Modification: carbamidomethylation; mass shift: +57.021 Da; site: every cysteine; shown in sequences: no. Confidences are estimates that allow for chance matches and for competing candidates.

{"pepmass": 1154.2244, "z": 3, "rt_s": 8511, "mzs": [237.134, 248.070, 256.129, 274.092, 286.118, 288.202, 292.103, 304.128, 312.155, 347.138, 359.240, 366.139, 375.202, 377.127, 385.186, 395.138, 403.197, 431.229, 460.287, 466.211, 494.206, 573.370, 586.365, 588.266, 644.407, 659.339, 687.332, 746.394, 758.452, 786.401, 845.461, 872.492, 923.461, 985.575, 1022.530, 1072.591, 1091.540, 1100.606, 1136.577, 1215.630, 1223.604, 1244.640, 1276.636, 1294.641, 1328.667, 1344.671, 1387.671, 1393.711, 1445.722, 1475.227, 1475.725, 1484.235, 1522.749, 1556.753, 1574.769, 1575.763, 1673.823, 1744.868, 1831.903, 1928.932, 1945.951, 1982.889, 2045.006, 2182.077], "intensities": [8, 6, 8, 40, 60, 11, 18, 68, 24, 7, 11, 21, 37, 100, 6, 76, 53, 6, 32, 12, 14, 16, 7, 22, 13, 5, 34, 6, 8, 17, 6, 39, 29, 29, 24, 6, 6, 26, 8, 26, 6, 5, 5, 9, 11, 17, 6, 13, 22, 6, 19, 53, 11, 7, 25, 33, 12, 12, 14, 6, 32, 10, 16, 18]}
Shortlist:
* FSCVPVDFEVVHVNSAVETEDDINNAITAIR, confident
Molecular formula: C150H234N40O52S; Precursor error: -3.0 ppm; Matched intensity: 63%; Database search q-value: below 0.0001; Protein match: Isocitrate dehydrogenase [NAD] subunit, mitochondrial (idh3g, A0A8P4JWD1); Residues: 81-111; Precursor neutral mass: 3459.651 Da; Order not shown by the fragments: F1-C3, P5-D7, F8-V11, I30-R31
Annotated peaks: [(237.134, "internal VH"), (248.070, "internal SC"), (288.202, "y2"), (312.155, "internal PVD"), (347.138, "internal SCV"), (359.240, "y3"), (377.127, "b3-H2O"), (395.138, "b3"), (460.287, "y4"), (466.211, "a4"), (494.206, "b4"), (573.370, "y5"), (588.266, "internal PVDFE"), (644.407, "y6"), (687.332, "internal PVDFEV"), (758.452, "y7"), (872.492, "y8"), (985.575, "y9"), (1091.540, "y20++"), (1100.606, "y10"), (1215.630, "y11"), (1328.667, "y24++"), (1344.671, "y12"), (1445.722, "y13"), (1475.227, "y27-H2O++"), (1475.725, "y27-NH3++"), (1484.235, "y27++"), (1556.753, "y14-H2O"), (1574.769, "y14"), (1575.763, "y14 isotope"), (1673.823, "y15"), (1744.868, "y16"), (1831.903, "y17"), (1928.932, "y18-NH3"), (1945.951, "y18"), (2045.006, "y19"), (2182.077, "y20")]

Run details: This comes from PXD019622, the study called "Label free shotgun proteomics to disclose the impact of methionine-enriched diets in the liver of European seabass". This sample is of Dicentrarchus labrax origin. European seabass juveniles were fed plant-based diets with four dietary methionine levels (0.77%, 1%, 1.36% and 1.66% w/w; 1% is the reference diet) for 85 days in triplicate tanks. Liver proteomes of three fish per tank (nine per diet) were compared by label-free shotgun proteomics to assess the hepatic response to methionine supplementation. Sample conditions: material: liver; time: 85 days of feeding. Digestion of the proteins employed trypsin. Measurements were performed with Q Exactive as the instrument.